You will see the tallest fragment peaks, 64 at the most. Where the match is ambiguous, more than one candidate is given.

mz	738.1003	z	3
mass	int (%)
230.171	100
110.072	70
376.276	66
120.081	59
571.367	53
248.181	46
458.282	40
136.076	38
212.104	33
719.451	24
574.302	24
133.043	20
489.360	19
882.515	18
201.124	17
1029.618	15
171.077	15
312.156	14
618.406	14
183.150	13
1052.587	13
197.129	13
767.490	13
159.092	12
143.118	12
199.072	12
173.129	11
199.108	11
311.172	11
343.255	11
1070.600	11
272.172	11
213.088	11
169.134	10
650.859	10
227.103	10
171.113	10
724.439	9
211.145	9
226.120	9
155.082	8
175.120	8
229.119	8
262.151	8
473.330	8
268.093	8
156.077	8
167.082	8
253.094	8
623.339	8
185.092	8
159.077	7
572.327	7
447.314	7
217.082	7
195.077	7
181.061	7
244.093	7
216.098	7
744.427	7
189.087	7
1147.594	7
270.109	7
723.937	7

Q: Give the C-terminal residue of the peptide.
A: K, lysine.

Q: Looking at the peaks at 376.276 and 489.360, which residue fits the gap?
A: With a residue mass of 113.084, leucine or isoleucine (L/I) matches the gap of 113.084.

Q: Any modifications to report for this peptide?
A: Yes, it bears a TMT 6/10/11-plex tag on the N-terminus, deamidation on N6 and a TMT 6/10/11-plex tag on K16.

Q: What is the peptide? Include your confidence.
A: [TMT6plex]-LDLPVN[Deamidated]TSIPNVTEIK[TMT6plex] (very high, 99%)

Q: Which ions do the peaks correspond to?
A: 230.171 [tag ion], 311.172 [PNV internal], 312.156 [PVN[Deamidated] internal], 343.255 [b1], 376.276 [y1], 458.282 [b2], 489.360 [y2], 571.367 [b3], 618.406 [y3], 719.451 [y4], 767.490 [b5], 882.515 [b6], 1029.618 [y7], 1052.587 [b8-H2O], 1070.600 [b8]

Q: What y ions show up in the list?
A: y1, y2, y3, y4 and y7.

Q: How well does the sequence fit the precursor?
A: theoretical_mz=738.0995; error=+1.0 ppm.

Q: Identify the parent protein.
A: Integrin alpha-1 (Itga1, Q3V3R4), residues 95 to 110.